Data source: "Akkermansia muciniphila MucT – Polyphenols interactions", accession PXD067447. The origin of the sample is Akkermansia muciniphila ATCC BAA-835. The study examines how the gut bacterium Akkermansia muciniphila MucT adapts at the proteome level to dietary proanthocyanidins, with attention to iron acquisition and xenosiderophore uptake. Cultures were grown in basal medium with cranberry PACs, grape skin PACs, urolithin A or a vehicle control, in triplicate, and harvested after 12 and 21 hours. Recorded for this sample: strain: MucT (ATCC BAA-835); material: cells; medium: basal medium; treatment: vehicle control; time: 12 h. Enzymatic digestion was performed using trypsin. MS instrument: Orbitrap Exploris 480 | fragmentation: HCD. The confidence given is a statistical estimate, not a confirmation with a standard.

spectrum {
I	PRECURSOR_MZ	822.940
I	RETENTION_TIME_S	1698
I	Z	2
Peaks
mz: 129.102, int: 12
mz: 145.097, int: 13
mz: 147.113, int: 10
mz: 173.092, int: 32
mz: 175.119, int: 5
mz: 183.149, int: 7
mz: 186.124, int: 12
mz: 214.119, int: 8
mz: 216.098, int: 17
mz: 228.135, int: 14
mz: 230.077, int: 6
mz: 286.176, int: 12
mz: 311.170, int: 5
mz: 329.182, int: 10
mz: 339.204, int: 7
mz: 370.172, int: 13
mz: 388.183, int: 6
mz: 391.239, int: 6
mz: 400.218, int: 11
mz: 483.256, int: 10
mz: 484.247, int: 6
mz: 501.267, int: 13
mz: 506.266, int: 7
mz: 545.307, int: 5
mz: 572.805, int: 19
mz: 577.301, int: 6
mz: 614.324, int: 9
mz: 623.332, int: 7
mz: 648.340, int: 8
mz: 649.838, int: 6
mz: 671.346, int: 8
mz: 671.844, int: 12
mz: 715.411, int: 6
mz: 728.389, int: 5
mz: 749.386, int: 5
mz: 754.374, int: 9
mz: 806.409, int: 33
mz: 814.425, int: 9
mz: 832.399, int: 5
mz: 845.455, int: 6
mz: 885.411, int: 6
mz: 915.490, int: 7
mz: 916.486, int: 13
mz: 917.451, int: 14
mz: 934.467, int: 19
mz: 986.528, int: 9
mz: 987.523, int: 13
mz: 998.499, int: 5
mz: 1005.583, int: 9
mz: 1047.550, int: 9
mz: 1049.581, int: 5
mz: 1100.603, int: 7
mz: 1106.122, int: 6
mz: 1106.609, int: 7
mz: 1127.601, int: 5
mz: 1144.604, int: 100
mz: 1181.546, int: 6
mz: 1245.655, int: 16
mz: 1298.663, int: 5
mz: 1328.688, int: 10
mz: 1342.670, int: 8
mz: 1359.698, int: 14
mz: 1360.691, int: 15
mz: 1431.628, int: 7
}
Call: TAINTPIQGTAADMIK
Match confidence: 0.99
Modified residues: none
Calculated monoisotopic mass: 1643.8553 Da
Backbone bonds with an ion: 13 of 15
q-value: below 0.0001
Source protein: DNA polymerase I (polA, B2UNN5)
Location: 860-875
Organism: Akkermansia muciniphila
Precursor neutral mass: 1643.865 Da
Order not fixed by the main ion series: T1-A2, M14-I15
Assigned peaks:
mz,ion
129.102,y1-H2O
145.097,a2
147.113,y1
173.092,b2
216.098,int. NT
228.135,int. IN
286.176,b3
311.170,int. INT-H2O
329.182,int. INT
339.204,int. PIQ
391.239,y3
400.218,b4
483.256,b5-H2O
501.267,b5
506.266,y4
572.805,y11++
577.301,y5
614.324,y12-H2O++
623.332,y12++
648.340,y6
671.346,y13-H2O++
671.844,y13-NH3++
749.386,y7
806.409,y8
814.425,parent-NH3++
934.467,y9
1047.550,y10
1144.604,y11
1245.655,y12
1342.670,y13-NH3
1359.698,y13
1360.691,y13 isotope
Probably mixed in: NDSPMLAAEGISPSVR [z=2] - y1 175.119, b2 230.077, y5 545.307, y7 715.411, y9 915.490, y10 986.528